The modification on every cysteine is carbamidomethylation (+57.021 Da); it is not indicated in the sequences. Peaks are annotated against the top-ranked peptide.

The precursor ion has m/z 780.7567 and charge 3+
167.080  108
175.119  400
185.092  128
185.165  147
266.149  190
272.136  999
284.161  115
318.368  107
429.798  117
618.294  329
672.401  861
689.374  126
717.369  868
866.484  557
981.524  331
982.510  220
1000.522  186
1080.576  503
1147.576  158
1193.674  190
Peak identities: 167.08 internal PS-H2O; 175.12 y1; 185.09 internal PS; 266.15 internal VPS-H2O; 272.14 b2; 284.16 internal VPS; 618.29 b6; 672.40 y6; 689.37 a7; 717.37 b7; 866.48 y8; 981.52 y9; 982.51 b10-H2O; 1000.52 b10; 1080.58 y10; 1147.58 b11; 1193.67 y11
Top hit: RN(deam)GAFAVPSVFIVDGHPLSSLR (85%); else something else (15%)
Modifications: deamidation on N2
Calculated monoisotopic mass: 2339.2386 Da
Precursor mass error: +4.1 ppm
Explained intensity: 94%
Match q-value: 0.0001

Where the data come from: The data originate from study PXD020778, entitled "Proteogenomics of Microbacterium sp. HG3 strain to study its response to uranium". Sample from Microbacterium sp. Conditions of this sample: strain: HG3. Enzyme: trypsin. Run on Q Exactive HF.